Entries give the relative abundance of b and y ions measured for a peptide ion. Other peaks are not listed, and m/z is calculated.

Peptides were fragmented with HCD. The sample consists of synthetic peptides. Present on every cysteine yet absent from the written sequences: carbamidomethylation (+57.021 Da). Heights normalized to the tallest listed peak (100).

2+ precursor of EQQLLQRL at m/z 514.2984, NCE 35
132.102 : 5 [y1]
258.108 : 12 [b2]
265.176 : 2 [y4 2+]
288.203 : 23 [y2]
386.167 : 6 [b3]
416.262 : 70 [y3]
499.251 : 1 [b4]
529.346 : 100 [y4]
642.430 : 64 [y5]
770.488 : 77 [y6]
898.547 : 2 [y7]

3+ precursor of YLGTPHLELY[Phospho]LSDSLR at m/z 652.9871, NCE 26
175.119 : 1 [y1]
277.155 : 16 [b2]
375.235 : 4 [y3]
490.262 : 3 [y4]
523.750 : 3 [y8 2+]
577.294 : 7 [y5]
634.292 : 2 [b10 2+]
690.378 : 6 [y6]
713.342 : 4 [y11 2+]
761.869 : 39 [y12 2+]
782.420 : 1 [b7]
812.393 : 4 [y13 2+]
840.903 : 100 [y14 2+]
897.445 : 27 [y15 2+]
911.462 : 2 [b8]
933.408 : 4 [y7]
1024.546 : 1 [b9]
1046.492 : 5 [y8]
1175.534 : 3 [y9]
1288.618 : 4 [y10]

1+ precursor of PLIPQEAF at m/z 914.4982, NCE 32
166.086 : 7 [y1]
211.144 : 52 [b2]
324.228 : 19 [b3]
494.225 : 5 [y4]
591.277 : 100 [y5]
704.361 : 7 [y6]

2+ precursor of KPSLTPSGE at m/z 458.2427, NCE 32
148.060 : 100 [y1]
205.082 : 77 [y2]
226.155 : 21 [b2]
292.114 : 24 [y3]
389.167 : 67 [y4]
426.271 : 18 [b4]
490.214 : 12 [y5]
527.319 : 97 [b5]
711.404 : 51 [b7]
768.425 : 31 [b8]

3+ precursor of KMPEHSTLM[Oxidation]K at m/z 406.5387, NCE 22
147.113 : 7 [y1]
260.143 : 6 [b2]
294.148 : 5 [y2]
298.160 : 5 [y5 2+]
312.152 : 16 [b5 2+]
355.668 : 5 [b6 2+]
366.689 : 12 [y6 2+]
431.210 : 2 [y7 2+]
462.734 : 5 [b8 2+]
479.737 : 100 [y8 2+]
486.238 : 6 [b4]
508.280 : 9 [y4]
536.252 : 13 [b9 2+]
545.257 : 59 [y9 2+]
595.312 : 26 [y5]
732.371 : 5 [y6]

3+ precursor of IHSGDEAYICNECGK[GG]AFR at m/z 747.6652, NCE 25
175.119 : 20 [y1]
251.150 : 61 [b2]
322.187 : 20 [y2]
338.182 : 5 [b3]
355.659 : 4 [b7 2+]
393.224 : 33 [y3]
426.711 : 8 [y6 2+]
437.190 : 8 [b8 2+]
510.231 : 5 [b5]
548.254 : 8 [y8 2+]
628.269 : 41 [y9 2+]
635.362 : 7 [y4]
639.273 : 7 [b6]
684.811 : 19 [y10 2+]
692.384 : 33 [y5]
695.291 : 11 [b12 2+]
710.310 : 86 [b7]
801.861 : 6 [y12 2+]
852.414 : 56 [y6]
873.374 : 100 [b8]
924.886 : 6 [b15 2+]
952.407 : 10 [y15 2+]
981.457 : 35 [y7]
986.458 : 53 [b9]
995.923 : 54 [y16 2+]
1095.500 : 48 [y8]
1146.488 : 11 [b10]
1255.531 : 72 [y9]
1368.615 : 13 [y10]
1389.574 : 5 [b12]

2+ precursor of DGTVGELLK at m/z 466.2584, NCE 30
147.113 : 17 [y1]
173.056 : 8 [b2]
260.197 : 12 [y2]
274.103 : 18 [b3]
329.710 : 5 [y6 2+]
373.281 : 8 [y3]
502.324 : 4 [y4]
559.345 : 100 [y5]
658.413 : 55 [y6]
759.461 : 12 [y7]
816.483 : 2 [y8]

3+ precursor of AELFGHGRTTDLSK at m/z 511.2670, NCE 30
147.113 : 13 [y1]
201.087 : 46 [b2]
234.145 : 12 [y2]
314.171 : 7 [b3]
347.229 : 10 [y3]
439.241 : 4 [y8 2+]
461.239 : 2 [b4]
462.256 : 1 [y4]
507.770 : 11 [y9 2+]
536.281 : 54 [y10 2+]
593.286 : 11 [b11 2+]
609.815 : 91 [y11 2+]
649.828 : 3 [b12 2+]
664.351 : 3 [y6]
666.357 : 100 [y12 2+]
730.878 : 16 [y13 2+]
877.474 : 4 [y8]
1071.554 : 3 [y10]
1185.565 : 2 [b11]

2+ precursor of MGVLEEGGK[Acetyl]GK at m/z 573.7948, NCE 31
147.113 : 1 [y1]
189.069 : 65 [b2]
204.134 : 10 [y2]
288.138 : 78 [b3]
374.240 : 6 [y3]
401.222 : 6 [b4]
430.230 : 4 [y8 2+]
431.261 : 8 [y4]
479.764 : 1 [y9 2+]
488.283 : 44 [y5]
530.264 : 1 [b5]
617.325 : 60 [y6]
746.368 : 92 [y7]
859.452 : 100 [y8]
958.520 : 10 [y9]
1015.542 : 33 [y10]

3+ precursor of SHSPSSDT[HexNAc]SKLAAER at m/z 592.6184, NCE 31
175.119 : 7 [y1]
225.098 : 100 [b2]
312.130 : 57 [b3]
344.211 : 2 [y6 2+]
375.199 : 6 [y3]
446.236 : 15 [y4]
559.320 : 18 [y5]
687.415 : 3 [y6]
698.274 : 6 [b7]
732.862 : 3 [y12 2+]
774.447 : 3 [y7]
776.378 : 7 [y13 2+]
1078.574 : 2 [y8]